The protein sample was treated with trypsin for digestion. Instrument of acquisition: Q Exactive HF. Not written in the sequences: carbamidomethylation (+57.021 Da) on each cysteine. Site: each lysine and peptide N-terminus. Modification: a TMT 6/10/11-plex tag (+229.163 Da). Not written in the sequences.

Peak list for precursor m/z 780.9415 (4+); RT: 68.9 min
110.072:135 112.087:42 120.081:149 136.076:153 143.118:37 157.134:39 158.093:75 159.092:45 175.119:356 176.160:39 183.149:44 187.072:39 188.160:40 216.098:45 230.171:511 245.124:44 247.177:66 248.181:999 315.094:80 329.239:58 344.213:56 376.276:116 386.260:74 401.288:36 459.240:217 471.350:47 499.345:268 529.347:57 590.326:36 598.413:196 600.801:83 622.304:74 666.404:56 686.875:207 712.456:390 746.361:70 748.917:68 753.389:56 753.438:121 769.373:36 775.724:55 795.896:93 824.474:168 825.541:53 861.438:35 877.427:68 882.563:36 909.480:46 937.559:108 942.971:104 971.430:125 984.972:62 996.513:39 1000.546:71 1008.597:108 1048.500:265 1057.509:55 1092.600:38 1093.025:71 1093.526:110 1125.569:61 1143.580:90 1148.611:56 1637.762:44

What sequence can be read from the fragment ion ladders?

From precursor m/z 780.9415 and charge 4+, the neutral mass comes to 3119.737 Da.

y ions read from the C-terminal end; the starting point is water plus a proton (19.018):
y1 175.119: +156.101 = R
y3 401.288: +226.169 = maybe L/I + L/I
y4 529.347: +128.059 = Q
y5 666.404: +137.057 = H
y6 753.438: +87.034 = S
y7 824.474: +71.036 = A
y8 937.559: +113.085 = L/I
y9 1008.597: +71.038 = A
Spacing between the final y ion and MH+: 2112.15 = residues left unassigned

The b ladder begins at 1.007 (a proton) and is read from the N-terminus:
b1 329.239: +328.232 = V with the terminal +229.16
b2 386.260: +57.021 = G
b3 499.345: +113.085 = L/I
b4 598.413: +99.068 = V
b5 712.456: +114.043 = N
b6 825.541: +113.085 = L/I
b7 882.563: +57.022 = G

Given the precursor mass, the b ion at 882.563 and the y ion at 1008.597 break bonds that are 1230.59 apart: residues left unassigned

Reading, N- to C-terminus: VGLVNLG(1230.59 Da)ALASHQ(226.169 Da)R (unresolved stretches are given as masses). L = Leu or Ile.

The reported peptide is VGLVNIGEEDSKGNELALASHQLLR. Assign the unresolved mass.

EEDSK(tmt)GNEL accounts for the 1230.59 gap (calc. 1230.593).
LL accounts for the 226.169 gap (calc. 226.168).
The whole peptide comes to 3119.734 Da, against 3119.737 measured.

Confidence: 0.99
Ion assignments:
immonium H	110.072
immonium R-NH3	112.087
y1-NH3	158.093
y1	175.119
intact tag	230.171
b1	329.239
b2	386.260
y3	401.288
a3	471.350
b3	499.345
y4	529.347
b4	598.413
y5	666.404
b5	712.456
y6	753.438
y7	824.474
b6	825.541
b7	882.563
y8	937.559
b15^2	1000.546
y9	1008.597
b17^2	1092.600
y19^2	1148.611